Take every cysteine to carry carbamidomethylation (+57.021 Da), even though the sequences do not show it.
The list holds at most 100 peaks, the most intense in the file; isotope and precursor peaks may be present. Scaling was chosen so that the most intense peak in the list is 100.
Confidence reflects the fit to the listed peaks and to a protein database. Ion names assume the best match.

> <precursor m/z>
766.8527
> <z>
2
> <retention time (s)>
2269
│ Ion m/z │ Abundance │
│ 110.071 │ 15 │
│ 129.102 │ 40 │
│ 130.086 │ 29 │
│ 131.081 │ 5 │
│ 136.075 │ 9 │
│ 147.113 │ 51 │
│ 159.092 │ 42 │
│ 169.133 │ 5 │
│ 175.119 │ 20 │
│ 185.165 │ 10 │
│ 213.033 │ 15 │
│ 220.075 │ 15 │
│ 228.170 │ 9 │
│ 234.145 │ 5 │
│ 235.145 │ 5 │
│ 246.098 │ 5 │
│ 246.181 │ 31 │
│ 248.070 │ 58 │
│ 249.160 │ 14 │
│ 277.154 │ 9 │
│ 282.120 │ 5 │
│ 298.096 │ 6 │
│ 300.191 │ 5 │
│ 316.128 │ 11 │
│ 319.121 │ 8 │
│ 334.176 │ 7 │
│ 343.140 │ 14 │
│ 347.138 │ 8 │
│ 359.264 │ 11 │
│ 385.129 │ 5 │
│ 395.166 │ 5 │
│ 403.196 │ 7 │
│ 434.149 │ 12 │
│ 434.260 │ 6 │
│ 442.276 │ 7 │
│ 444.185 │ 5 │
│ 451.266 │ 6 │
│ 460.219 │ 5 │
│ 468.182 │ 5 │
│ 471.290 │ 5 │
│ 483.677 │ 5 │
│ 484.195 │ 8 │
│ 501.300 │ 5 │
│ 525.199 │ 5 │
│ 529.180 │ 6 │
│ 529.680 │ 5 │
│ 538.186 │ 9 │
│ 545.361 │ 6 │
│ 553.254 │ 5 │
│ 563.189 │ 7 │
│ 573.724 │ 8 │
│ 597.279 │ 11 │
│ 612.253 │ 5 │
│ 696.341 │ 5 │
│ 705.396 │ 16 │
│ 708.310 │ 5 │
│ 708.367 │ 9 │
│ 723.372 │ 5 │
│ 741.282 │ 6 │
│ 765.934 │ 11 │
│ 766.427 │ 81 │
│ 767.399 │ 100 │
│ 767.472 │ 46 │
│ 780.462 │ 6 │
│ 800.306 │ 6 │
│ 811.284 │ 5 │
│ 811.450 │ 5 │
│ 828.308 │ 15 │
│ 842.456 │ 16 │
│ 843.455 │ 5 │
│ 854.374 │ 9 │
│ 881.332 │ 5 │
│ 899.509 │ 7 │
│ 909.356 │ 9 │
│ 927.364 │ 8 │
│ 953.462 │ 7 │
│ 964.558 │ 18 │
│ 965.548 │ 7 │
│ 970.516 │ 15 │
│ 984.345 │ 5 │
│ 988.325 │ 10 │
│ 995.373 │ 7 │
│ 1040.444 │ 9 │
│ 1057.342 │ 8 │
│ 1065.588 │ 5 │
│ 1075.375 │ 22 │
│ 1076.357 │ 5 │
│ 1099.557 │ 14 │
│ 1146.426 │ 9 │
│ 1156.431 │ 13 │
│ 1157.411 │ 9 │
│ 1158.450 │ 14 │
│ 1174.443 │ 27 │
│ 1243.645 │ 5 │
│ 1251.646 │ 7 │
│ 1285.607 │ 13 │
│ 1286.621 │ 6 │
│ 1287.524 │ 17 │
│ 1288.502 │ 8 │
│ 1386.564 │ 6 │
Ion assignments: 147.11 = y1 +K; 246.18 = y2 +V; 359.26 = y3 +L; 545.36 = y5 +SV; 705.40 = y6 +C; 842.46 = y7 +H; 970.52 = y8 +Q; 1099.56 = y9 +E; 248.07 = b2 +SC; 434.15 = b3 +W; 563.19 = b4 +E; 828.31 = b6 +QH; 1075.38 = b8 +CS; 538.19 = b8++; 1174.44 = b9 +V; 1287.52 = b10 +L; 129.10 = y1-H2O; 130.09 = y1-NH3; 228.17 = y2-H2O; 811.28 = b6-NH3; 529.18 = b8-H2O++; 1156.43 = b9-H2O; 1157.41 = b9-NH3; 220.08 = a2; 298.10 = internal HC; 300.19 = internal SVL; 316.13 = internal WE; 347.14 = internal CSV; 385.13 = internal HCS; 395.17 = internal EQH; 444.19 = internal WEQ; 460.22 = internal CSVL; 484.20 = internal HCSV; 110.07 = imm(H); 159.09 = imm(W); 529.68 = b8-H2O++ isotope; 843.46 = y7 isotope
Interpretation: SCWEQHCSVLVK
Match confidence: very strong, 99%
Mods: only the fixed ones; Theoretical neutral mass: 1531.6912 Da; Precursor mass error: -0.2 ppm; Explained intensity: 46%; Source protein: E3 ubiquitin-protein ligase ARIH2 (ARIH2, O95376); Protein positions: 163-174; Protein's organism: Homo sapiens; Measured neutral mass: 1531.691 Da

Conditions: The analysed material came from Homo sapiens. Conditions of this sample: clinical group: histologically normal; time: adult; material: retina; extract: basic reversed-phase peptide fractionation; method: basic reversed-phase fractionation, LTQ Orbitrap Elite; fraction: 07. Protease: trypsin. Tandem mass spectra were obtained by HCD.